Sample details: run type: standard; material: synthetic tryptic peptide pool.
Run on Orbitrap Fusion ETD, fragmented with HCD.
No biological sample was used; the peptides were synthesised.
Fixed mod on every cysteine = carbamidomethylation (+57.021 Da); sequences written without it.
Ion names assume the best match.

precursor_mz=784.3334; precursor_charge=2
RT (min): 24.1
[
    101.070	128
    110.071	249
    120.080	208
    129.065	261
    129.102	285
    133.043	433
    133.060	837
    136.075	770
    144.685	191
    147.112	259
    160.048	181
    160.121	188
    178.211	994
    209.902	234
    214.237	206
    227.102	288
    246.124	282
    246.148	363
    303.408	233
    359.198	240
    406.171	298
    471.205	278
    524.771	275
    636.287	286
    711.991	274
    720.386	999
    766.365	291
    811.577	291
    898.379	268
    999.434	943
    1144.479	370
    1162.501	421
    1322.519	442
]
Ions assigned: [(133.060, "y1"), (246.148, "y2"), (406.171, "y3"), (898.379, "b8"), (999.434, "b9"), (1162.501, "b10"), (1322.519, "b11"), (1144.479, "b10-H2O"), (101.070, "Imm-Q"), (110.071, "Imm-H"), (133.043, "Imm-C(cam)"), (136.075, "Imm-Y")]
Top hit: GSLCQSHQTYCLN (90%)
PTMs: only the fixed ones
Calculated mass: 1566.6555 Da
Precursor mass error: -2.1 ppm
Cleavages seen: 5 of 12
Neutral mass: 1566.652 Da
Termini: one end was not made by the enzyme
Order not shown by the fragments: G1-Q8